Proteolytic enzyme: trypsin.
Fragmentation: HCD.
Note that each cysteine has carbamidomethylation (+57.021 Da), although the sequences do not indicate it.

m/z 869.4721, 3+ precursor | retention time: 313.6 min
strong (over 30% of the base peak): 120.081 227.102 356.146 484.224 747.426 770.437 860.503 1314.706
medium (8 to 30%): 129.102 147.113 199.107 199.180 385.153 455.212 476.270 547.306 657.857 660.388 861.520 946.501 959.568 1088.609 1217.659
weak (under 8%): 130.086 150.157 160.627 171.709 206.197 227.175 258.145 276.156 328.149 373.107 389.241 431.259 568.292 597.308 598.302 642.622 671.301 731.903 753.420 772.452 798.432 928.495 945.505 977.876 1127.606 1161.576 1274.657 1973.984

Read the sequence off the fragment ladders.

Precursor neutral mass is 2605.394 Da (m/z 869.4721, charge state 3+).

y ions, from the C-terminus, starting at water plus a proton (19.018):
y1 147.113: +128.095 = K
y2 276.156: +129.043 = E
y3 389.241: +113.085 = L/I
y4 476.270: +87.029 = S
y5 547.306: +71.036 = A
y6 660.388: +113.082 = L/I
y7 747.426: +87.038 = S
y8 860.503: +113.077 = L/I
y9 959.568: +99.065 = V
y10 1088.609: +129.041 = E
y11 1217.659: +129.050 = E
y12 1314.706: +97.047 = P
End of the y ladder to MH+: 1291.70 = an unassigned stretch

b series, read from the N-terminus, beginning at a proton (1.007):
b2 227.175: +226.168 = perhaps L/I + L/I
b 798.432: +571.257 = an unassigned stretch
b 945.505: +147.073 = F

The complement of y 1314.706 lies 347.20 from b 945.505: an unassigned stretch

The steps fix {226.168}{571.257}F{347.20}PEEVLSLASLEK, where a mass stands for residues that they leave open. Mass does not tell L from I, so L stands for either.

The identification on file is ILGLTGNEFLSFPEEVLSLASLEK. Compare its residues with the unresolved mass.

226.168: IL, 226.168 by calculation
571.257: GLTGNE, 571.260 by calculation
347.20: LSF, 347.185 by calculation
Its calculated mass is 2605.389 Da, and the precursor gives 2605.394.

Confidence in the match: 0.99
Peak assignments: 120.08 (F immonium); 356.15 (int(PEE)); 227.10 (int(PE)); 1314.71 (y12); 860.50 (y8); 747.43 (y7); 770.44 (a8); 476.27 (y4); 657.86 (y12²⁺); 455.21 (int(PEEV)); 1088.61 (y10); 547.31 (y5); 129.10 (y1-H2O); 1217.66 (y11); 199.11 (int(PE-CO)); 959.57 (y9); 660.39 (y6); 946.50 (b9 13C); 147.11 (y1); 199.18 (a2); 1127.61 (b11-H2O); 945.51 (b9); 798.43 (b8); 1274.66 (b12-H2O); 389.24 (y3); 258.15 (y2-H2O); 276.16 (y2); 227.18 (b2); 568.29 (int(PEEVL)); 130.09 (y1-NH3)